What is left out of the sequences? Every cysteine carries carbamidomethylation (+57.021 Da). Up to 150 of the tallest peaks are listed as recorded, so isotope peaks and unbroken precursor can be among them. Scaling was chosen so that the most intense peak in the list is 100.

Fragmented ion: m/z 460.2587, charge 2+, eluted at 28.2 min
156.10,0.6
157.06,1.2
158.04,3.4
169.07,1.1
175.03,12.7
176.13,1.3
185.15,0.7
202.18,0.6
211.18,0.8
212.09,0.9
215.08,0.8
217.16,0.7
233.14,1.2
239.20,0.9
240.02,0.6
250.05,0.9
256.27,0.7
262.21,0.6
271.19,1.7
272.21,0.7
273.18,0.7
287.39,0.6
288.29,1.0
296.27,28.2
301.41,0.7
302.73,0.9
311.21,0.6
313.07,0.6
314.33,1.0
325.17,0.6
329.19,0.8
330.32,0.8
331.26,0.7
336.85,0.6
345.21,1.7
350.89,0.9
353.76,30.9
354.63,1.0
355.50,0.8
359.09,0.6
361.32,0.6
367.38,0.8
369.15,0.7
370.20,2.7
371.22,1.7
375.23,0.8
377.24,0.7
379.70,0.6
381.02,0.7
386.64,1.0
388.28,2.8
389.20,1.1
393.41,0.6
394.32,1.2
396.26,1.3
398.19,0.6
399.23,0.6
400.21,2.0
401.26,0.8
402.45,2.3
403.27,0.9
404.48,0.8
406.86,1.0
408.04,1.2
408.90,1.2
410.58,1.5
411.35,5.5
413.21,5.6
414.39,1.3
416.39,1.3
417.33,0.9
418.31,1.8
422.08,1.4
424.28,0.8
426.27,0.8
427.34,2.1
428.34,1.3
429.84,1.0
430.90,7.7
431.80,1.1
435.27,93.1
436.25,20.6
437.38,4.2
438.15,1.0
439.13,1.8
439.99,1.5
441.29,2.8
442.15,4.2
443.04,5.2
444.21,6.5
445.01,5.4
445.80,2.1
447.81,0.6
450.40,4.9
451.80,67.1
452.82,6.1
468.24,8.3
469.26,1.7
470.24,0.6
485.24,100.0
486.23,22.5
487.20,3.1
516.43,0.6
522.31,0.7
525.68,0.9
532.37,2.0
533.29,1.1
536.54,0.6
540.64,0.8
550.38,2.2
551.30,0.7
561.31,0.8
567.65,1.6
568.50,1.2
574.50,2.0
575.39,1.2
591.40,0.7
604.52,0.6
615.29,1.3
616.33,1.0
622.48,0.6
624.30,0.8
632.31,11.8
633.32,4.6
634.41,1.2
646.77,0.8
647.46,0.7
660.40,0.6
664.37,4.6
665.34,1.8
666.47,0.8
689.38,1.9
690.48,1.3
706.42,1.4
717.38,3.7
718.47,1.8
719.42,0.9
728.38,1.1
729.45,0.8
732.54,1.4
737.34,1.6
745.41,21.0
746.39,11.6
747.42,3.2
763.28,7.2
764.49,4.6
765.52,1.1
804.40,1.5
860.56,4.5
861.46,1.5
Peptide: RVNDFLR (possible, 40%); RVNDLFR (unlikely, 35%); something else (unlikely, 25%)
The order of two neighbouring residues is in doubt.
Marked peaks (first sequence): 175.03 is y1 | 435.27 is y3 | 550.38 is y4 | 664.37 is y5 | 370.20 is b3 | 485.24 is b4 | 632.31 is b5 | 745.41 is b6 | 158.04 is y1-NH3 | 532.37 is y4-H2O | 468.24 is b4-NH3 | 717.38 is a6 | 436.25 is y3 13C | 469.26 is b4-NH3 13C | 486.23 is b4 13C | 551.30 is y4 13C | 633.32 is b5 13C | 665.34 is y5 13C

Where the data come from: Enzyme used for proteolysis: trypsin. The spectra come from LTQ Orbitrap Elite, and fragmentation was by CID. Fragment m/z values are accurate only to about 0.5.